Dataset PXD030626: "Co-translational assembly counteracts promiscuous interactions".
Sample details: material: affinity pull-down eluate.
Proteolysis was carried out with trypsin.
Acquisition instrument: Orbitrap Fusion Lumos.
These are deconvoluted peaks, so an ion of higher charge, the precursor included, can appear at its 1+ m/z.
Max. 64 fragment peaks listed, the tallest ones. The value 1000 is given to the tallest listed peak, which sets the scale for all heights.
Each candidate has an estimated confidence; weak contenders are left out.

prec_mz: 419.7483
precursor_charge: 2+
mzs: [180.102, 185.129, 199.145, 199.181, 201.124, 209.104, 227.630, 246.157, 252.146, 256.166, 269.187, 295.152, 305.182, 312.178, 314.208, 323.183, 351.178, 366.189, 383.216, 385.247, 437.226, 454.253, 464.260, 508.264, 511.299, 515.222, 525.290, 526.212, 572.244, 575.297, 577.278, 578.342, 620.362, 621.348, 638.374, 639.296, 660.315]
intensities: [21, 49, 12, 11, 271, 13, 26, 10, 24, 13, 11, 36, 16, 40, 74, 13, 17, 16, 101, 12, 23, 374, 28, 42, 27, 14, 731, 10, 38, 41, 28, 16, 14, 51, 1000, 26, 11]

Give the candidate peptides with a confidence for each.
SILAAAHR (confidence 99%)

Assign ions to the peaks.
int LA at 185.129, b2 at 201.124, int AH at 209.104, y4^2+ at 227.630, int LAA at 256.166, y2-NH3 at 295.152, y2 at 312.178, b3 at 314.208, int AAAH at 351.178, y3-NH3 at 366.189, y3 at 383.216, b4 at 385.247, y4-NH3 at 437.226, y4 at 454.253, y5-NH3 at 508.264, y5 at 525.290, y6-NH3 at 621.348, y6 at 638.374